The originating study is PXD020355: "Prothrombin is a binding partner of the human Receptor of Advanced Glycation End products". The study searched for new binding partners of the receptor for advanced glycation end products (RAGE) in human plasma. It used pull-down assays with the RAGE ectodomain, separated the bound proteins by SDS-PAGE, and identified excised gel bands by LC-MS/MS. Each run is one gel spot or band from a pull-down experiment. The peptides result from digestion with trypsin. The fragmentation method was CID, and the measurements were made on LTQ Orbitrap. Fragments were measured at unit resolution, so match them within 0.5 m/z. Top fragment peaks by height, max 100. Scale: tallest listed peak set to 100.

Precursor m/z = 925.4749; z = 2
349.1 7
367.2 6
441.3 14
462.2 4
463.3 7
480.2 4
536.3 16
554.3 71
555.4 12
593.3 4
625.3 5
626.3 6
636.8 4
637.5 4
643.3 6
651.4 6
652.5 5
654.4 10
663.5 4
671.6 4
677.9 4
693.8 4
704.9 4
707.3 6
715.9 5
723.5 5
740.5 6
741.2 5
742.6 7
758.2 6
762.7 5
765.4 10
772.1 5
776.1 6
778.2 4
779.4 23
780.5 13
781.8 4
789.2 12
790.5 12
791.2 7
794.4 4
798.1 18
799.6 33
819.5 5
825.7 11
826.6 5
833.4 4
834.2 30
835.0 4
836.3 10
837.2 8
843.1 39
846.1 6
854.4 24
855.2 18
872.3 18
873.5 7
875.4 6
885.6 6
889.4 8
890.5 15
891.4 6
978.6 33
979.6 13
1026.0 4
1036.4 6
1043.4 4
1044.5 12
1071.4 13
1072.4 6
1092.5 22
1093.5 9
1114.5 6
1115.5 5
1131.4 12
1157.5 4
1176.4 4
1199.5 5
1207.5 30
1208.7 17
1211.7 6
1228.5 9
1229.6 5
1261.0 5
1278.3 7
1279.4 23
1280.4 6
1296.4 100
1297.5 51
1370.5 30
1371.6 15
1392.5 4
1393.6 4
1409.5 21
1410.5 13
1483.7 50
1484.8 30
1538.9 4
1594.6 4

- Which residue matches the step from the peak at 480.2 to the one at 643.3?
  Observed difference: 163.1. Matching residue: tyrosine (Y). Residue mass: 163.1.

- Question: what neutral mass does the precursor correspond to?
  1848.935 Da, i.e. (m/z − 1.00728) × 2.

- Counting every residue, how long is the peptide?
  Peptide length = 17 residues.

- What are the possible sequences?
  AALGKLPQQANDYLNSF, very high

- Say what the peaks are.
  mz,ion
367.2,y3
480.2,y4
643.3,y5
758.2,y6
872.3,y7
1071.4,y9
1199.5,y10
1296.4,y11
1409.5,y12
1594.6,y14
798.1,y14++
854.4,y15++
441.3,b5
554.3,b6
651.4,b7
779.4,b8
978.6,b10
1092.5,b11
1207.5,b12
1370.5,b13
1483.7,b14
799.6,b15++
843.1,b16++
349.1,y3-H2O
462.2,y4-H2O
625.3,y5-H2O
1279.4,y11-NH3
1392.5,y12-NH3
536.3,b6-H2O
889.4,b9-H2O
555.4,b6 M+1
780.5,b8 M+1
979.6,b10 M+1
1072.4,y9 M+1
1093.5,b11 M+1
1208.7,b12 M+1
1280.4,y11-NH3 M+1
1297.5,y11 M+1
1371.6,b13 M+1
1393.6,y12-NH3 M+1
1410.5,y12 M+1
1484.8,b14 M+1